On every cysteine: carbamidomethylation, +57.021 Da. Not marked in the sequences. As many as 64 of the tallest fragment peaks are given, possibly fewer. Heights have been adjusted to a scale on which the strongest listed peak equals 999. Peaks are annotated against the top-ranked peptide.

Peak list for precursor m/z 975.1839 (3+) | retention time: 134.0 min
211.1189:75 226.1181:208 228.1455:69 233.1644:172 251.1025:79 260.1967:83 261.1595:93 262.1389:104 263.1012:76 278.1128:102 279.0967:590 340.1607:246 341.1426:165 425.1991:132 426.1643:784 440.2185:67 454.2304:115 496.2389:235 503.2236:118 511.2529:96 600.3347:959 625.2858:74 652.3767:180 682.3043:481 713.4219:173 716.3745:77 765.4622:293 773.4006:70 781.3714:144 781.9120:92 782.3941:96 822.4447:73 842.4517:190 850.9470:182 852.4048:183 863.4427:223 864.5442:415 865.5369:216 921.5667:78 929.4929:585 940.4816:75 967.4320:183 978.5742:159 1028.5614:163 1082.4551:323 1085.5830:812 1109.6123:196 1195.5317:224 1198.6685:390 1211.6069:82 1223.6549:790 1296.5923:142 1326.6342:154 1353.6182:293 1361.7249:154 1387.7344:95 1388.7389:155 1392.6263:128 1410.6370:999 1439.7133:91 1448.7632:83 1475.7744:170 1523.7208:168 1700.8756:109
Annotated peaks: 260.1967: y2 +IK, 600.3347: y5 +PQD, 713.4219: y6 +L, 929.4929: y8 +SE, 1028.5614: y9 +V, 1085.5830: y10 +G, 1198.6685: y11 +L, 1361.7249: y12 +Y, 1475.7744: y13 +N, 1700.8756: y15 +PQ, 850.9470: y15 2+, 228.1455: b2 +AR, 652.3767: b6, 765.4622: b7 +L, 978.5742: b10 +VGG, 1109.6123: b11 +M, 1223.6549: b12 +N, 1448.7632: b14 +PQ, 781.9120: b15 2+ +N, 863.4427: b16 2+ +Y, 211.1189: b2-NH3, 716.3745: b14-NH3 2+, 773.4006: b15-NH3 2+, 226.1181: internal-PQ, 278.1128: internal-NY, 340.1607: internal-NPQ, 341.1426: internal-PQD, 454.2304: internal-LPQD, 503.2236: internal-PQNY
ID: ARPDVILVGGMNPQNYLGVSELPQDIK
Estimated confidence: 0.99
Mods: none
Formula: C129H211N35O40S
Monoisotopic mass: 2922.5273 Da
Explained intensity: 48%
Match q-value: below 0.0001
Source protein: ATPase dynein-related AAA domain-containing protein (aq_2011, O67811)
Residues: 760-786
Residues the ladder does not order: A1-R2, P3-I6, V8-G10, P13-Q14, S20-E21, P23-D25, I26-K27

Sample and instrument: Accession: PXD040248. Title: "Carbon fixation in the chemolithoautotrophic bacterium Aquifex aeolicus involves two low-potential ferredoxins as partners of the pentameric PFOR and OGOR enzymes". Organism(s): Aquifex aeolicus. The protease used was trypsin. Mass spectrometer Q Exactive, fragmentation HCD.